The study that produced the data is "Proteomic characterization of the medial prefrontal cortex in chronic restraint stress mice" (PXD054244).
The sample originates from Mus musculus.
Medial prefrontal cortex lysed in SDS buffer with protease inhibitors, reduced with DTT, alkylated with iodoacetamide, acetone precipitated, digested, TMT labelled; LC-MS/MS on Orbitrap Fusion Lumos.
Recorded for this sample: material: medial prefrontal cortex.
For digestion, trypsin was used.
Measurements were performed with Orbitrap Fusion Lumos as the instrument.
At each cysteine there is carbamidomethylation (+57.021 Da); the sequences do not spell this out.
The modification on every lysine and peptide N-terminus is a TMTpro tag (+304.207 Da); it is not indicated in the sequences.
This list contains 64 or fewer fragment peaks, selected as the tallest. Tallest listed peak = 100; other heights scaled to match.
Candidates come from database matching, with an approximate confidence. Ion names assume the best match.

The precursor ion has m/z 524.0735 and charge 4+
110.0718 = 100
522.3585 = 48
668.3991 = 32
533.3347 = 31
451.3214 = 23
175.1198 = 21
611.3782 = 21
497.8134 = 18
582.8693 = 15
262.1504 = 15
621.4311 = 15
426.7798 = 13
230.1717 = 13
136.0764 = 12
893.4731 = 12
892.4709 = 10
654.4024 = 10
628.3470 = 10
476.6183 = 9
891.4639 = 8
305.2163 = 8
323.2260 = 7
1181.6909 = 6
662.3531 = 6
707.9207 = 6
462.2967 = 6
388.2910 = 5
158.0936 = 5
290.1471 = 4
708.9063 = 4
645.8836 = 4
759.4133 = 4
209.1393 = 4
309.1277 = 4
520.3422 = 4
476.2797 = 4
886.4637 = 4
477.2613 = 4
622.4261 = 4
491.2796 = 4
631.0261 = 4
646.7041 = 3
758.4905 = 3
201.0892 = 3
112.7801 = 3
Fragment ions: 110.07 -> Imm-H; 522.36 -> y2; 668.40 -> b8 2+; 533.33 -> b5 2+; 451.32 -> y1; 611.38 -> b7 2+; 497.81 -> b4 2+; 582.87 -> b6 2+; 621.43 -> y3; 426.78 -> b2 2+; 305.22 -> whole tag; 462.30 -> b3 2+; 758.49 -> y4
Peptide call: KDAAAVGNHVAK
Confidence in the match: near certain
Not ruled out: none
Modifications: only the fixed ones; Chemical formula: C74[13C]21H160N20[15N]6O25; Monoisotopic mass: 2092.2575 Da; Precursor mass error: +3.5 ppm; Bonds covered: 10 of 11; Source protein: NEDD8-activating enzyme E1 regulatory subunit (Nae1, Q8VBW6); Protein positions: 352-363; Precursor neutral mass: 2092.265 Da; Order not fixed by the main ion series: K1-D2